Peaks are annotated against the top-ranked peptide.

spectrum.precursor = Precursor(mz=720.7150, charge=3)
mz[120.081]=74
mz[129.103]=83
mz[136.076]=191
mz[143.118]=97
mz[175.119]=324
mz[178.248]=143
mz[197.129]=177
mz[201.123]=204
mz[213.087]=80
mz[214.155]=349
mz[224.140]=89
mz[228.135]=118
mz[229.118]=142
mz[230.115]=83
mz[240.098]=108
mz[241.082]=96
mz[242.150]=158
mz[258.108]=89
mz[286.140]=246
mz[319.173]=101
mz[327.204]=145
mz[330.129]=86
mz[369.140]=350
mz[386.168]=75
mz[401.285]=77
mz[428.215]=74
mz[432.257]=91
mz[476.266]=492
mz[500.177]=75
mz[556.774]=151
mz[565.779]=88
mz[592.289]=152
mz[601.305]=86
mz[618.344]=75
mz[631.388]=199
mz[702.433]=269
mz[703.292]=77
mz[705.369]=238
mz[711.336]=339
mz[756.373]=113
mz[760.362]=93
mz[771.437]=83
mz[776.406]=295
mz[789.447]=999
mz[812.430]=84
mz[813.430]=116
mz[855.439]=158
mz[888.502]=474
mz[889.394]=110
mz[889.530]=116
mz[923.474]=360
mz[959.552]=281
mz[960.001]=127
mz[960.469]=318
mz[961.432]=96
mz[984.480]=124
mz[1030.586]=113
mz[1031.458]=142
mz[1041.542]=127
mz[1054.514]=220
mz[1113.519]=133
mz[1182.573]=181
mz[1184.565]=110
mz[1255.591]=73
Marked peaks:
mz,ion
175.119,y(1) +R
401.285,y(3) +LL
631.388,y(5) +TE
789.447,y(7) +SA
888.502,y(8) +V
959.552,y(9) +A
1030.586,y(10) +A
960.001,y(18)++
242.150,b(2) +QL
565.779,b(10)++
601.305,b(11)++ +A
771.437,y(7)-H2O
224.140,b(2)-H2O
756.373,b(7)-NH3
855.439,b(8)-NH3
428.215,b(8)-NH3++
984.480,b(9)-NH3
1113.519,b(10)-NH3
556.774,b(10)-H2O++
1184.565,b(11)-NH3
592.289,b(11)-H2O++
1255.591,b(12)-NH3
214.155,a(2)
201.123,VE-CO internal
229.118,VE internal
330.129,EEA internal
Proposed sequence: QLPPHEAVEEAAVSATELLR
Est. probability: 0.90
Runners-up: none
Modifications: none | Elemental formula: C94H154N26O32 | Calculated monoisotopic mass: 2159.1222 Da | Error: +0.4 ppm | Explained intensity: 45% | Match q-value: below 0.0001 | Precursor neutral mass: 2159.123 Da
Probable co-eluting peptide: QEQMFASWLSGR [z=2] - b(2) 258.108, y(3) 319.173, b(3) 386.168, y(4) 432.257, y(6) 705.369, y(7) 776.406, y(8) 923.474, y(9) 1054.514, y(10) 1182.573

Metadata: Taxonomy: Moorella thermoacetica ATCC 39073. The sample: strain: ATCC 39073. enzyme=trypsin. Fragment spectra were generated by HCD and measured on Orbitrap Fusion Lumos.